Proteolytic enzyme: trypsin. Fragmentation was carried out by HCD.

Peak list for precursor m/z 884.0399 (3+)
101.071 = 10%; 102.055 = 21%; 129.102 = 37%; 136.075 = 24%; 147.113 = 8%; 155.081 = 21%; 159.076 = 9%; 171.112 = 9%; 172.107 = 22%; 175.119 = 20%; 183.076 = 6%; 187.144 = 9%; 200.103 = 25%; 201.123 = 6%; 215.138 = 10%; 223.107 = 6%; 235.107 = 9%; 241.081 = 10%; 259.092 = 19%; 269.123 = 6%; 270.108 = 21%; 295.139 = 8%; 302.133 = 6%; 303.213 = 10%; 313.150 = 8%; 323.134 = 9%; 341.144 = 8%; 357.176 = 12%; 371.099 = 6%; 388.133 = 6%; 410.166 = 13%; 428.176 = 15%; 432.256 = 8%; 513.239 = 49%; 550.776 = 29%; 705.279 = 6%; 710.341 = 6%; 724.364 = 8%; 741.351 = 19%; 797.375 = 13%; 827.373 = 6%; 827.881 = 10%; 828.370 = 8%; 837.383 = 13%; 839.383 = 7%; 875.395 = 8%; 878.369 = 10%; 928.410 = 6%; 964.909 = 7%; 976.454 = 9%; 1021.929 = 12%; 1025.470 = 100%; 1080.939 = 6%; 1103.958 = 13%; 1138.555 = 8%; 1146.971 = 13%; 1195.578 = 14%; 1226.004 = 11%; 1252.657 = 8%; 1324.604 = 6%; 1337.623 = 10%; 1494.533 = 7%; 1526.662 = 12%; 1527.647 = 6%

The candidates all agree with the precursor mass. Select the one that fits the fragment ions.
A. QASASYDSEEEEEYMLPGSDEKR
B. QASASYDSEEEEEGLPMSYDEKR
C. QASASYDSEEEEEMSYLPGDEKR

The peptide is QASASYDSEEEEEGLPMSYDEKR (B). How many b and y ions match? 9 for A, 15 for B and 9 for C.

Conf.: 99%
Ions assigned: a1 = 101.071, imm E = 102.055, imm Y = 136.075, AS internal = 159.076, GL internal = 171.112, a2 = 172.107, y1 = 175.119, b2-NH3 = 183.076, b2 = 200.103, EE-H2O internal = 241.081, EE internal = 259.092, b3-H2O = 269.123, b3-NH3 = 270.108, y2 = 303.213, b4-NH3 = 341.144, EEE internal = 388.133, b5-NH3 = 428.176, y3 = 432.256, y8++ = 513.239, b7-H2O = 705.279, y5 = 710.341, y6 = 797.375, p-NH3+++ = 878.369, y7 = 928.410, y17++ = 1021.929, y8 = 1025.470, y9 = 1138.555, y19++ = 1146.971, y10 = 1195.578, y21++ = 1226.004, y11 = 1324.604, b14-H2O = 1494.533